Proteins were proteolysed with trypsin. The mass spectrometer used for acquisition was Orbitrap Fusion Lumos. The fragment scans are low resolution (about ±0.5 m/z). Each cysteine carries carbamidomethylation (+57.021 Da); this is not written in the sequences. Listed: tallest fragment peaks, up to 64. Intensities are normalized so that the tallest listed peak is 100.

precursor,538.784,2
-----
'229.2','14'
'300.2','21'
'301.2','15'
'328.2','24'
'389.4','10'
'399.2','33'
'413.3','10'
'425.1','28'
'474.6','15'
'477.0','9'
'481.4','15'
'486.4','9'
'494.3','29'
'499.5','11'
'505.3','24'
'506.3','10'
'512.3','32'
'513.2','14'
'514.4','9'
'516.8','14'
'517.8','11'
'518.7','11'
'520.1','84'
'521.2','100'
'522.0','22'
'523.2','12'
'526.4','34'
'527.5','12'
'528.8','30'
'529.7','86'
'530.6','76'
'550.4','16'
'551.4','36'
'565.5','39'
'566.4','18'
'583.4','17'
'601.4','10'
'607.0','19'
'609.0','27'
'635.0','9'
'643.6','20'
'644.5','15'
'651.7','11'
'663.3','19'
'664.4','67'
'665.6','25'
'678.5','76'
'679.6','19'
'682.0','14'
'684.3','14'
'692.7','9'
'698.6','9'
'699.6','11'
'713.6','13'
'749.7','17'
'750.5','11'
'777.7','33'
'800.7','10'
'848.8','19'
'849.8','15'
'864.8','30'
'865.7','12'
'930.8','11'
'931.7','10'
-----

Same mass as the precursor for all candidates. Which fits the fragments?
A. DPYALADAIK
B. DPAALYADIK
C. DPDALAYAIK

Result: C, DPDALAYAIK.

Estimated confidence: 99%
Marked peaks: 300.2 -> a3, 328.2 -> b3, 399.2 -> b4, 481.4 -> y9^2, 494.3 -> y4 or b5-H2O, 512.3 -> b5, 513.2 -> b5 M+1, 529.7 -> prec-H2O^2, 565.5 -> y5, 566.4 -> y5 M+1, 583.4 -> b6, 678.5 -> y6, 679.6 -> y6 M+1